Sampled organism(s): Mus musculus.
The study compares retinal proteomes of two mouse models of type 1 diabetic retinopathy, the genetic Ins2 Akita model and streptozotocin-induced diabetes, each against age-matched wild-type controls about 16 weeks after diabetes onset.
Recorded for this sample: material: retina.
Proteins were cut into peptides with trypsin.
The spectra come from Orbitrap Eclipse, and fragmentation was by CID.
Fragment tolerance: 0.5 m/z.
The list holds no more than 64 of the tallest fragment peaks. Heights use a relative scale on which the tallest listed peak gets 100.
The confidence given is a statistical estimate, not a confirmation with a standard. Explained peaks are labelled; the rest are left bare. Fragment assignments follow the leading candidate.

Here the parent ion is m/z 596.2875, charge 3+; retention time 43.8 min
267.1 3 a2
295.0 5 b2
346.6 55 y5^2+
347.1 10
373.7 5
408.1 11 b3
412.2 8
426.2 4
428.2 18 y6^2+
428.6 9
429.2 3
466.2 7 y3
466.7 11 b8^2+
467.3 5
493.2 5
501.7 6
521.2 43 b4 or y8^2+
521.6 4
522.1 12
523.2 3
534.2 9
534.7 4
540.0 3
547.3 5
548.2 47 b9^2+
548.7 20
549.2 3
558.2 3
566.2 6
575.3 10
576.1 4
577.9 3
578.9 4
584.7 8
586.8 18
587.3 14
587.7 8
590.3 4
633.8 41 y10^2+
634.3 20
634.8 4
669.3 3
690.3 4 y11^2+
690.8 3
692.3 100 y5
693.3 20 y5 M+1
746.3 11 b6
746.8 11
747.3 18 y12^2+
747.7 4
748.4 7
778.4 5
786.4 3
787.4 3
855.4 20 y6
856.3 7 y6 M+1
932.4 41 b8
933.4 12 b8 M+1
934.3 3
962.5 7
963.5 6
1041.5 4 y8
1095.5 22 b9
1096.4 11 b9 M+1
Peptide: MYILPQGEYPEYQR
Estimated probability: 99%
Modifications: none
Theoretical neutral mass: 1785.8396 Da
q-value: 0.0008
Precursor neutral mass: 1785.841 Da
Termini: one end was not made by the enzyme